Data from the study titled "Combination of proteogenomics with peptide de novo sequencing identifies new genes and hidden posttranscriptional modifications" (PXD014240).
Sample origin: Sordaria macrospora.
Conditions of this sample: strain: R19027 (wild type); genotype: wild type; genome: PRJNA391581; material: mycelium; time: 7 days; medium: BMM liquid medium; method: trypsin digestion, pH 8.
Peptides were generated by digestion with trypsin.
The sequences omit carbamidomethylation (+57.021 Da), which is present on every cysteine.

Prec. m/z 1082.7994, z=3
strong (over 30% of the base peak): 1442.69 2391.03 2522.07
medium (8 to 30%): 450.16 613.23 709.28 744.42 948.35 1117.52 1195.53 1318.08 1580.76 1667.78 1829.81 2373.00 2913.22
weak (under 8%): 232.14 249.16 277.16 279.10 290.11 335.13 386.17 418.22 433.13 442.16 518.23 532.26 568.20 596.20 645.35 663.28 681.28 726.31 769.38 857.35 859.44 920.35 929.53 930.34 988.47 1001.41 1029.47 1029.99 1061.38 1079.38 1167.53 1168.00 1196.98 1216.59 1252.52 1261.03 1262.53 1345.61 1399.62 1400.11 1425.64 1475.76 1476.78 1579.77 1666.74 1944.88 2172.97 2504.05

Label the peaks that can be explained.
y2 +GR = 232.14 | y3 +W = 418.22 | y4 +N = 532.26 | y5 +L = 645.35 | y6 +V = 744.42 | y7 +D = 859.44 | y8 +E = 988.47 | y9 +E = 1117.52 | y10 +V = 1216.59 | y11 +E = 1345.61 | y12 +P = 1442.69 | y13 +H = 1579.77 | y15 +YS = 1829.81 | y16 +D = 1944.88 | y17^2 +L = 1029.47 | y18 +D = 2172.97 | y20^2 +GC = 1195.53 | y21^2 +M = 1261.03 | b3 +GNY = 335.13 | b4 +D = 450.16 | b5 +Y = 613.23 | b6 +L = 726.31 | b7 +M = 857.35 | y12-NH3 = 1425.64 | y20-NH3 = 2373.00 | y21-NH3 = 2504.05 | y21-NH3^2 = 1252.52 | b4-NH3 = 433.13 | b5-NH3 = 596.20 | b6-NH3 = 709.28 | internal-YL-CO = 249.16 | internal-YL = 277.16 | internal-YD = 279.10 | internal-YDY = 442.16

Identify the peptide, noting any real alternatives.
GNYDYLMGCDLDYSHPEVEEDVLNWGR
Estimated probability: 99%